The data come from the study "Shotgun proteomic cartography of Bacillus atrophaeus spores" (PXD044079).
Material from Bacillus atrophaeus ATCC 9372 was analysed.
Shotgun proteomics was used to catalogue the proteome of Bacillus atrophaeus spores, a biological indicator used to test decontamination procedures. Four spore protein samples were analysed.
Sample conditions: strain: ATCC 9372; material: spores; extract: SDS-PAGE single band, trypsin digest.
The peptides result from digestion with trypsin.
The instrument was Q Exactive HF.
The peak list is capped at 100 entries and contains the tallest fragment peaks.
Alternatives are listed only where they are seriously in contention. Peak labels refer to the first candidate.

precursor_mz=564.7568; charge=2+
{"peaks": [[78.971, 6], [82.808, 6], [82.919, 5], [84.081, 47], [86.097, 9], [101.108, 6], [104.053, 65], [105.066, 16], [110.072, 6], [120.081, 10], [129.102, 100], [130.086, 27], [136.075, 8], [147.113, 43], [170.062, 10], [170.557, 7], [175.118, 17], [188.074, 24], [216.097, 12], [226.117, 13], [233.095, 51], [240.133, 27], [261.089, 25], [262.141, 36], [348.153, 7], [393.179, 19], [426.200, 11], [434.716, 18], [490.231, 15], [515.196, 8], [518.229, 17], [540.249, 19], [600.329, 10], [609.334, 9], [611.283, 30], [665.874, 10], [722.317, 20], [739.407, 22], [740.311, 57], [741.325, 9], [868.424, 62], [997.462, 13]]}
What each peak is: y1 at 147.113, y2 at 262.141, y3 at 393.179, y4 at 540.249, y5 at 611.283, y7 at 868.424, y7^2 at 434.716, y8 at 997.462, b2 at 261.089, b4 at 518.229, y1-H2O at 129.102, y1-NH3 at 130.086, y6-H2O at 722.317, y7-NH3^2 at 426.200, y8-H2O^2 at 490.231, a2 at 233.095, int. EAF at 348.153, imm. K-NH3 at 84.081, imm. K at 101.108, imm. M at 104.053, imm. F at 120.081
Peptide: MEKEAFMDK
Confidence: confident, 99%
Elemental formula: C48H77N11O16S2
Theoretical neutral mass: 1127.4991 Da
Precursor error: -0.1 ppm
Intensity explained: 69%
Backbone bonds with an ion: 7 of 8
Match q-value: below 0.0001
Taxon: Bacillus atrophaeus
Observed mass: 1127.499 Da
Stretches of unproven order: K3-E4